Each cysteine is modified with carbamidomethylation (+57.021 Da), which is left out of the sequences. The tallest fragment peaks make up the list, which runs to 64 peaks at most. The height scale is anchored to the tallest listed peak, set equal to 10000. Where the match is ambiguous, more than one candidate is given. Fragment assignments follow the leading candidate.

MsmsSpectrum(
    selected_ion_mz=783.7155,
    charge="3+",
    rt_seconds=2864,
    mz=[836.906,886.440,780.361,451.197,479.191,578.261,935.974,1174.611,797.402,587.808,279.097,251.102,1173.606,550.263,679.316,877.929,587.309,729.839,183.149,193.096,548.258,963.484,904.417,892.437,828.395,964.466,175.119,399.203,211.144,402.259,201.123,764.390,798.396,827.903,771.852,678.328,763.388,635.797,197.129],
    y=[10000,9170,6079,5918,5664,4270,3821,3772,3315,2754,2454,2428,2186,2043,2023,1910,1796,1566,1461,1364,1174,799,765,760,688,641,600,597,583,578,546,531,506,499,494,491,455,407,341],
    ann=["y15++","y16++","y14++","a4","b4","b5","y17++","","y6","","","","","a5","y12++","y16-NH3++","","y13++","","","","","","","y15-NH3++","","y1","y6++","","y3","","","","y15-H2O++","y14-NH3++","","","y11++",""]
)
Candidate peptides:
* (-17.03)-QFGYVVLTTSGGIMDHEEARR (high)
Chemical formula: C102H157N29O33S
Bond coverage: 10 of 20
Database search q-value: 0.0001
Protein match: 40S ribosomal protein S15a (NEZAVI_LOCUS12258, A0A9P0HLJ4)
Location: 98-118
Organism: Nezara viridula
Neutral mass: 2348.125 Da
Order not fixed by the main ion series: Q1-Y4, G11-D15, H16-E18, A19-R20

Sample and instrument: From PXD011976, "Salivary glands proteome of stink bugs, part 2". The origin of the sample is Nezara viridula. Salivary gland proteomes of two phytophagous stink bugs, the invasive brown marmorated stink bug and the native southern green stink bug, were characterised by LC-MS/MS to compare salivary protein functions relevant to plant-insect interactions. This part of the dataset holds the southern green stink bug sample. Sample conditions: material: salivary glands; sex and stage: mature female; extract: soluble protein extract, trypsin digest. Digest: trypsin. What were the spectra measured on? Q Exactive Plus.